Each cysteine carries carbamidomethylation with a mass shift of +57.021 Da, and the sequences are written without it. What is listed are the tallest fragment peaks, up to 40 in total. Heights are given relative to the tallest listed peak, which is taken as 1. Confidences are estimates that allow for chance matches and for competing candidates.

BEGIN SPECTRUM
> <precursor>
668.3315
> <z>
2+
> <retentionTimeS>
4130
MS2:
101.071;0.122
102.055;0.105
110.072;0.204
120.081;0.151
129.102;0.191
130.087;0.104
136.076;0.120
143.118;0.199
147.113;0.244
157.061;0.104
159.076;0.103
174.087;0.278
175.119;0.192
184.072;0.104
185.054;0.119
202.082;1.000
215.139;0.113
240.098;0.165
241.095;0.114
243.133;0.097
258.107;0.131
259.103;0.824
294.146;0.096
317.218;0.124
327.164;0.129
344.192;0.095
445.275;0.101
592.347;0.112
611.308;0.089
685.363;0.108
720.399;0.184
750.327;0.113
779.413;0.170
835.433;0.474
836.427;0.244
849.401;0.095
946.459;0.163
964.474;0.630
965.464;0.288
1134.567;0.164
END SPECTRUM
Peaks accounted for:
* 101.071 = imm. Q
* 102.055 = imm. E
* 120.081 = imm. F
* 129.102 = y1-H2O
* 130.087 = y1-NH3
* 147.113 = y1
* 174.087 = a2
* 184.072 = b2-H2O
* 185.054 = b2-NH3
* 202.082 = b2
* 215.139 = IE-CO internal
* 241.095 = b3-H2O
* 243.133 = IE internal
* 259.103 = b3
* 317.218 = y3
* 445.275 = y4
* 592.347 = y5
* 611.308 = y12^2
* 720.399 = y7
* 835.433 = y8
* 946.459 = y9-H2O
* 964.474 = y9
* 1134.567 = y11
Proposed sequence: NSGIEN[+0.9840]GAFQGLK [very strong]
Modified residues: deamidation on N6 | Formula: C57H90N16O21 | Theoretical neutral mass: 1334.6466 Da | Precursor error: +1.3 ppm | Share of listed intensity explained: 69% | Bonds covered: 10 of 12 | Observed mass: 1334.648 Da | Order not shown by the fragments: G7-A8, G11-L12

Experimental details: The origin of the sample is Mus musculus. The sample: material: retina; genotype: Pde6b rd10 homozygous; health: retinitis pigmentosa model; time: postnatal day 38; setting: dark rearing to postnatal day 28, then cyclic light rearing for 9 days; sex: female. Cleaved with trypsin. Instrument used: Q Exactive. Fragmentation used: HCD.